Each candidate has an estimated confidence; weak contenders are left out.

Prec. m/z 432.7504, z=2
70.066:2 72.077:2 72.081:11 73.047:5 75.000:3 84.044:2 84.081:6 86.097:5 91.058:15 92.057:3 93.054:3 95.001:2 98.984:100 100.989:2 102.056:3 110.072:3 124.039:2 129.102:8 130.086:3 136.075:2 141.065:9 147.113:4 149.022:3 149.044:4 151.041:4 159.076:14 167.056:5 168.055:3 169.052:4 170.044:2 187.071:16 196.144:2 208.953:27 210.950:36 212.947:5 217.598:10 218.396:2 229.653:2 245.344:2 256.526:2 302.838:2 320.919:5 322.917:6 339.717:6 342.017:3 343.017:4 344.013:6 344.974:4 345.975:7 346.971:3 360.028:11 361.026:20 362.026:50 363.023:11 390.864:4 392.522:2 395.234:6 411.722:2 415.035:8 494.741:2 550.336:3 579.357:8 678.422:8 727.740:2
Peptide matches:
#1 GEVLRYK (0.75)
Observed mass: 863.486 Da
Fragment assignments: 147.113 y1, 579.357 y4, 678.422 y5, 339.717 y5(2+), 187.071 b2, 129.102 y1-H2O, 130.086 y1-NH3, 395.234 y6-H2O(2+), 159.076 a2, 72.081 immonium V, 84.044 immonium E-H2O, 84.081 immonium K-NH3, 86.097 immonium L/I, 102.056 immonium E, 136.075 immonium Y

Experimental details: In terms of species, the sample is from Mus musculus. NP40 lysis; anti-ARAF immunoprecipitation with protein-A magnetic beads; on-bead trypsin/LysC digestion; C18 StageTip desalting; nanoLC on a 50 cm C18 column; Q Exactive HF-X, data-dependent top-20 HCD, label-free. Sample conditions: strain: NRAS-mutated mouse melanoma cells; material: cultured melanoma cells; medium: HAM F-12 with 10% fetal bovine serum; extract: anti-ARAF immunoprecipitation, on-bead tryptic digest. The proteins had been digested by trypsin. The peptide ions were fragmented by HCD; the mass spectrometer was Q Exactive HF-X.